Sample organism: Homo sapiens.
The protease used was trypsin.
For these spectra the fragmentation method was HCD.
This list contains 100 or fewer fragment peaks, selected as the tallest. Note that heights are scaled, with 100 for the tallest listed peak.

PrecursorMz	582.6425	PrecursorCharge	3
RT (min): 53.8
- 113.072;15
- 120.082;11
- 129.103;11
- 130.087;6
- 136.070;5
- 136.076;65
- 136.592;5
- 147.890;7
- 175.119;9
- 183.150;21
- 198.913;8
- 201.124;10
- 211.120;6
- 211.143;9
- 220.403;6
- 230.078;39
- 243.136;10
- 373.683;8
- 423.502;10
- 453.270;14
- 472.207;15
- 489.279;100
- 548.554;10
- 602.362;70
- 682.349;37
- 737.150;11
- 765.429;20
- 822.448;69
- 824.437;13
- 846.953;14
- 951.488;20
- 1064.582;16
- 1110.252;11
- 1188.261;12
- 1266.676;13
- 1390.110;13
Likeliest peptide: NN[Deamidated]LEPILEGYISNLR
Probability correct: 50%
Competing matches: N[Deamidated]NLEPILEGYISNLR (45%)
The doubt is over which residue is modified.
Marked peaks, assuming the first:
136.076,imm(Y)
175.119,y(1)
183.150,internal-PI-CO
201.124,internal-IS
211.143,internal-PI
230.078,b(2)
243.136,internal-LE
453.270,internal-LEPI
472.207,b(4)
489.279,y(4)
602.362,y(5)
682.349,b(6)
765.429,y(6)
822.448,y(7)
951.488,y(8)
1064.582,y(9)